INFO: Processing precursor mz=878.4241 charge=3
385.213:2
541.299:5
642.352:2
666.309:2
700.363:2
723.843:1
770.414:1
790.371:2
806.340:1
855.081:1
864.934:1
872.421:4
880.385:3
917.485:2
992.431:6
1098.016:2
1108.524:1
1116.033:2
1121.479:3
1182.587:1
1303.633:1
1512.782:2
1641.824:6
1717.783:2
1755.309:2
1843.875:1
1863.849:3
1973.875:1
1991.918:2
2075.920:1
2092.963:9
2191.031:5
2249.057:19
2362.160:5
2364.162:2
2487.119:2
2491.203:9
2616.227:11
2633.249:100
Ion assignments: y7 = 790.371 | y9 +SD = 992.431 | y10 +E = 1121.479 | y12^2 +PL = 666.309 | y16 = 1863.849 | y17 +Q = 1991.918 | y18 +T = 2092.963 | y20 +GV = 2249.057 | y21 +I = 2362.160 | y22 +E = 2491.203 | b4 = 385.213 | b6 +GV = 541.299 | b7 +T = 642.352 | b8 +Q = 770.414 | b9 +F = 917.485 | b13^2 = 700.363 | b14 +L = 1512.782 | b15 +E = 1641.824 | b16^2 +S = 864.934 | b17 +D = 1843.875 | b23 = 2487.119 | y17-H2O = 1973.875 | y18-NH3 = 2075.920 | y20-H2O^2 = 1116.033 | prec-H2O^3 = 872.421 | prec = 2633.249
Peptide matches: {"AAEIGVTQFNRDPLESDENQGNTK": "99%"}
Molecular formula: C109H173N33O43 | Intensity explained: 85% | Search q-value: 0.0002 | Protein: Cytochrome c oxidase subunit 5B (AM587_10000593, W2K8H5) | Taxon: Phytophthora nicotianae | Precursor neutral mass: 2632.250 Da | Peptide ends: one end was not made by the enzyme

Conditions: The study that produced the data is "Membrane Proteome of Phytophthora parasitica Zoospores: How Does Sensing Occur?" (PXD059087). The sample was obtained from Phytophthora nicotianae. Recorded for this sample: material: zoospore flagella membrane fraction; time: zoospore stage; medium: V8 liquid medium, then 2% water agar for 7 days, zoospores released in water; extract: membrane-enriched (Mem-PER), SDS-PAGE gel band in-gel tryptic digest. The peptides result from digestion with trypsin. Mass spectrometer used: timsTOF Pro.